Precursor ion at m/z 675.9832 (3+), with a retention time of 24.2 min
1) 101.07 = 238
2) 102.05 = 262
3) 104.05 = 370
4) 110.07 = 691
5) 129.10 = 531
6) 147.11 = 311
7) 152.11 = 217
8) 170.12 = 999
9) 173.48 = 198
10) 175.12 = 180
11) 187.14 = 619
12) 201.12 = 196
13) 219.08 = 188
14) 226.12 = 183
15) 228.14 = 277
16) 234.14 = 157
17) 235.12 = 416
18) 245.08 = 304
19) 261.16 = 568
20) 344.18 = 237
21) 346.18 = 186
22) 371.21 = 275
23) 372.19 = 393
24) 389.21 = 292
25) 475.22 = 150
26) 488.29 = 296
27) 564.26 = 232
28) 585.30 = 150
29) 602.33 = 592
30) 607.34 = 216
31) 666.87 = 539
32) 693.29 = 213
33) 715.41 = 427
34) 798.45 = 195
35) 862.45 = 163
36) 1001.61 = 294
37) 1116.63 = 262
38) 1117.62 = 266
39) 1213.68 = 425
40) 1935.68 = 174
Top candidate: MSMK[hydroxyisobutyryl]EVDEQM[Oxidation]LNVQNK - 90%
Modifications: hydroxyisobutyrylation on K4 and oxidation on M10; Molecular formula: C82H140N22O31S3; Matched intensity: 45%; Bond coverage: 10 of 15; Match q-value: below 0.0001; Neutral mass: 2024.928 Da; Residues the ladder does not order: M1-S2, M3-K4, V6-Q9
Fragment ions:
101.07 → imm. Q
102.05 → imm. E
104.05 → imm. M
129.10 → y1-H2O
147.11 → y1
219.08 → b2
261.16 → y2
371.21 → y3-H2O
372.19 → y3-NH3
389.21 → y3
475.22 → internal-MK[hydroxyisobutyryl]E
488.29 → y4
564.26 → b4
585.30 → y5-NH3
602.33 → y5
693.29 → b5
715.41 → y6
798.45 → y7-CH4SO
862.45 → y7

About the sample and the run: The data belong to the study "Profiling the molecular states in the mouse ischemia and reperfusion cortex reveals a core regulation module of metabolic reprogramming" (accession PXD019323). The sample is from Mus musculus. enzyme=trypsin. Which instrument and fragmentation? Q Exactive Plus and HCD.